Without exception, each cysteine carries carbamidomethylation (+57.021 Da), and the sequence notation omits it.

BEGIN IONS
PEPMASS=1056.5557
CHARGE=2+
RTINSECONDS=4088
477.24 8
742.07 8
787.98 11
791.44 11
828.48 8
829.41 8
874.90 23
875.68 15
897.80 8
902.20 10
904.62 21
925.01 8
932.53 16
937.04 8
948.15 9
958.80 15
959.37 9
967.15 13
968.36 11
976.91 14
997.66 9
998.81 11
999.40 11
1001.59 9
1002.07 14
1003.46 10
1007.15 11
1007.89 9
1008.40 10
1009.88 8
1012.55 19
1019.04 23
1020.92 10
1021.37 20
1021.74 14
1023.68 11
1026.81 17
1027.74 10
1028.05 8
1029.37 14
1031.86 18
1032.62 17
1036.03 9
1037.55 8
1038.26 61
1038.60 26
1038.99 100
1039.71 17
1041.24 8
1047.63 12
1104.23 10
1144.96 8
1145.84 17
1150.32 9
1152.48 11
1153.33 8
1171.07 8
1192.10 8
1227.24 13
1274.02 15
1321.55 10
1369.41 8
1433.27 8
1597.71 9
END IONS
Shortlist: {"FTDSSVQSDIKLWPFTLK": "90%"}
Mods: none
Molecular formula: C99H150N22O29
Theoretical neutral mass: 2111.0939 Da
Precursor error: +1.4 ppm
Intensity explained: 11%
Bonds covered: 5 of 17
Taxon: Arabidopsis thaliana
Precursor neutral mass: 2111.097 Da
Fragment assignments: y6+ 791.44 | y7+ +L 904.62 | y9+ +IK 1145.84 | y13++ 787.98 | y16++ +DSS 932.53 | b12+ 1321.55 | prec-H2O++ 1047.63

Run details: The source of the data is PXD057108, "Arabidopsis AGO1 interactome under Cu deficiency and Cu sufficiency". Sampled organism(s): Arabidopsis thaliana. Sample conditions: strain: Col-0; material: seedlings; time: 12 days growth; extract: Strep-Tactin affinity purification of TST-AGO1 complexes. Digestion: trypsin. The spectra come from Orbitrap Fusion, and fragmentation was by CID. Fragment m/z values are accurate only to about 0.5.